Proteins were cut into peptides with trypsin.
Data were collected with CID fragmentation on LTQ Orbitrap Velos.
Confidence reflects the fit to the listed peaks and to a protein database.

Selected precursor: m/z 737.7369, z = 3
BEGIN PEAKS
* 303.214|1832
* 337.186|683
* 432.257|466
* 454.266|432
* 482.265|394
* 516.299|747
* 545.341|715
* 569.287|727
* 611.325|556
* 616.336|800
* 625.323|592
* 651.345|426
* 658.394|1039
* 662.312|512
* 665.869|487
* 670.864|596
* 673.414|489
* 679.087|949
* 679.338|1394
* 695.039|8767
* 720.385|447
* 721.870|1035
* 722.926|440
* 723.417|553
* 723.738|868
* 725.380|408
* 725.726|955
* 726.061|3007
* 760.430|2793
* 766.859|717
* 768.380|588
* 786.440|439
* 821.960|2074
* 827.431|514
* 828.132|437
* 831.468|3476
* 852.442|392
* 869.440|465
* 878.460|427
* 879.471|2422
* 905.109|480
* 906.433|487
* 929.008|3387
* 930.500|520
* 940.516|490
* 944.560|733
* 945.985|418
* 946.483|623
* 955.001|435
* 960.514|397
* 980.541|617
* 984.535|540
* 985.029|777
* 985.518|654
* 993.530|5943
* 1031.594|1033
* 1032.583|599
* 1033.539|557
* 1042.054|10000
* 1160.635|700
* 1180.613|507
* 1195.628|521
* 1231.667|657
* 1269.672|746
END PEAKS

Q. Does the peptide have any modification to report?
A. Negative.

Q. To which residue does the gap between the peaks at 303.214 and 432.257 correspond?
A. The gap comes to 129.043. The residue that fits is glutamate (E), residue mass 129.043.

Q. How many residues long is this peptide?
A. The peptide is 20 residues long.

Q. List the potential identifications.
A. KPEVDAQLVAESIASQLEKR (confidence 99%)

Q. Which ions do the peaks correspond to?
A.
303.214 y2
337.186 b3-18
432.257 y3
454.266 b4
482.265 b9-17^2+
516.299 y9^2+
545.341 y4
569.287 b5
616.336 y11^2+
625.323 b12-18^2+
665.869 y12^2+
695.039 y19^3+
760.430 y6
786.440 y14^2+
821.960 y15^2+
831.468 y7
879.471 y16^2+
929.008 y17^2+
944.560 y8
945.985 b18-18^2+
946.483 b18-17^2+
955.001 b18^2+
980.541 b9
993.530 y18^2+
1031.594 y9
1033.539 y19-17^2+
1042.054 y19^2+
1160.635 y10
1180.613 b11
1231.667 y11